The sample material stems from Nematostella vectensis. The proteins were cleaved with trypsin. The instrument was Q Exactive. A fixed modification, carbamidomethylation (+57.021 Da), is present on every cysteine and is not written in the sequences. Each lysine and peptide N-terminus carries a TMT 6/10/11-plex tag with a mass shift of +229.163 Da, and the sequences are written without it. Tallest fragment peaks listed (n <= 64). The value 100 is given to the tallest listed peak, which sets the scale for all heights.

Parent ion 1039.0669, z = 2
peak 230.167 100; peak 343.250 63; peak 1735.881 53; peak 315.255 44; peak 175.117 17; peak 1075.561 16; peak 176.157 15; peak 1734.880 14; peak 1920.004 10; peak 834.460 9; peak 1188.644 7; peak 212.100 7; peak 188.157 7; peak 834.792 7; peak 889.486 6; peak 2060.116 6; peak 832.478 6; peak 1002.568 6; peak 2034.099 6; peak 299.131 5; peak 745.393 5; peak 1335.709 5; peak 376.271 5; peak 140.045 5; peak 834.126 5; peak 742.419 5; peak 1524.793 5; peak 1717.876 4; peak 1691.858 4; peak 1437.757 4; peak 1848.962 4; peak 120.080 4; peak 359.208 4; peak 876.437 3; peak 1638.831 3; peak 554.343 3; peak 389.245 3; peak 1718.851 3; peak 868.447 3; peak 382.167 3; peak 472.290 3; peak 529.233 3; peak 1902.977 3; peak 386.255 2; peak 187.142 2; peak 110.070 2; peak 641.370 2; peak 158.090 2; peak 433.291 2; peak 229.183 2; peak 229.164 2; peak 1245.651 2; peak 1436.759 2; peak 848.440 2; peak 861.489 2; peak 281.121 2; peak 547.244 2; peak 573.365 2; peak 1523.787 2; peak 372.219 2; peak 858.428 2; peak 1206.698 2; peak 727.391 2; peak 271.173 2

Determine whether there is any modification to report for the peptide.
No modification to report.

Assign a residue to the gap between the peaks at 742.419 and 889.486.
Observed 147.067, residue mass 147.068, matched to phenylalanine (F).

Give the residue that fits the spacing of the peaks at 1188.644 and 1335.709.
Measured gap 147.065 versus residue mass 147.068: a match to phenylalanine (F).

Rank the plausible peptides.
LPNSTFIGGESATALTLR (prob. 90%)

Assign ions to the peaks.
{"imm. F": 120.080, "y1-NH3+": 158.090, "y1+": 175.117, "int PN": 212.100, "cleaved tag": 230.167, "y2-NH3+": 271.173, "int PNS-H2O": 281.121, "int PNS": 299.131, "a1+": 315.255, "b1+": 343.250, "y3-NH3+": 372.219, "y3+": 389.245, "int PNSTF": 547.244, "b3+": 554.343, "y5+": 573.365, "b4+": 641.370, "b5+": 742.419, "y8+": 832.478, "a6+": 861.489, "b6+": 889.486, "b7+": 1002.568, "y11+": 1075.561, "y12+": 1188.644, "b10+": 1245.651, "y13+": 1335.709, "y14+": 1436.759, "y15+": 1523.787, "y17+": 1734.880}

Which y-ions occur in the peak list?
y1, y3, y5, y8, y11, y12, y13, y14, y15 and y17.

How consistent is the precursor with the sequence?
Referenced to the computed m/z of 1039.0782, the error is -10.9 ppm.